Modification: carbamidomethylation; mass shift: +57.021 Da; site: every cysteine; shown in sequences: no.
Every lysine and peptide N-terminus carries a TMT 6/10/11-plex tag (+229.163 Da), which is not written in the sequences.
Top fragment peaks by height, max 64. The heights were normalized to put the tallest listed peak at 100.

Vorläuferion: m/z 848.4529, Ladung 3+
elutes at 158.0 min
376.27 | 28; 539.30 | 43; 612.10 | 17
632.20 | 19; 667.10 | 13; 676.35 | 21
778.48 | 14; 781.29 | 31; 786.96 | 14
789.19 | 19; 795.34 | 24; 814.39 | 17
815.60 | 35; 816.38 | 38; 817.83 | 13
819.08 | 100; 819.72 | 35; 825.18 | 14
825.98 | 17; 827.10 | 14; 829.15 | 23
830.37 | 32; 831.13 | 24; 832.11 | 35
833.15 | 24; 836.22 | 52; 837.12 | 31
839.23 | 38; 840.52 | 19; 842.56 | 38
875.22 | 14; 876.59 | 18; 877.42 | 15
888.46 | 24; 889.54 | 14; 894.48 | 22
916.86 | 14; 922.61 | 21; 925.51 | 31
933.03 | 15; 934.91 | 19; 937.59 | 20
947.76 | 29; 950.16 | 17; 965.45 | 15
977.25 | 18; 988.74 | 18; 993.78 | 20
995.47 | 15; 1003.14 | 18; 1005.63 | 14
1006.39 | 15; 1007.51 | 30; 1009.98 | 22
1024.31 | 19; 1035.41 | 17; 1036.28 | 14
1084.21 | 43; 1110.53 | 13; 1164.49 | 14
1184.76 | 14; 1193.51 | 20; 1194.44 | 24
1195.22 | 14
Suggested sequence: FGFLTVTN(deam)LGVENMNHYK
Confidence: 0.90
Modified residues: deamidation on N8 | Precursor error: +2.9 ppm | Bond coverage: 11 of 17 | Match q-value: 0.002 | Source protein: Tyrosine-protein phosphatase non-receptor type 9 (PTPN9, P43378) | Position in protein: 426-443 | Taxon: Homo sapiens | Residues the ladder does not order: G2-L4, L9-V11, N13-N15
Fragment matches:
mz,ion
376.27,y(1)
539.30,y(2)
676.35,y(3)
795.34,b(5)
842.56,precursor-18^3+
875.22,y(13)^2+
894.48,b(6)
925.51,y(14)^2+
995.47,b(7)
1003.14,b(16)^2+
1035.41,y(6)
1084.21,y(17)^2+
1110.53,b(8)
1164.49,y(7)

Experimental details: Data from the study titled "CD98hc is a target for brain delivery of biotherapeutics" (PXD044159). Taxon: Homo sapiens. Cleavage enzyme: trypsin. Instrument: Orbitrap Fusion (fragmentation by CID). Low-resolution MS/MS; allow 0.5 m/z on fragment masses.